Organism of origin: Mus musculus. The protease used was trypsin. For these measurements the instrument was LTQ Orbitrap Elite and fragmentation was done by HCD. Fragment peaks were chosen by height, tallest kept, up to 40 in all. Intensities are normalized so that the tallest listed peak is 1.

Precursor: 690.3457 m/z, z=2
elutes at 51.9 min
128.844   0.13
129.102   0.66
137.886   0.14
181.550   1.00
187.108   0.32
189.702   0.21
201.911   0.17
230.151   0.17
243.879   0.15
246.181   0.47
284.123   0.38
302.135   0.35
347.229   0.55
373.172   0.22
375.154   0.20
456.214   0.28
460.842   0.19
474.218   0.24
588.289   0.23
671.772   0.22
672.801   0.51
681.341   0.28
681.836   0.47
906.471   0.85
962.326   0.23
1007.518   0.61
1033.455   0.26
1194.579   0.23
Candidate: VSDATGQM(ox)NLTKV, 99%
Molecular formula: C56H98N16O22S | Bonds covered: 6 of 12 | From protein: Macrophage-capping protein (Capg, P24452) | Cleavage: one end was not made by the enzyme
Fragment annotation: 246.181 = y2 | 347.229 = y3 | 906.471 = y8 | 1007.518 = y9 | 187.108 = b2 | 302.135 = b3 | 373.172 = b4 | 474.218 = b5 | 1033.455 = b10 | 588.289 = y11-H2O(2+) | 284.123 = b3-H2O | 681.341 = prec-H2O(2+) | 681.836 = prec-NH3(2+) | 230.151 = int. TK | 375.154 = int. SDAT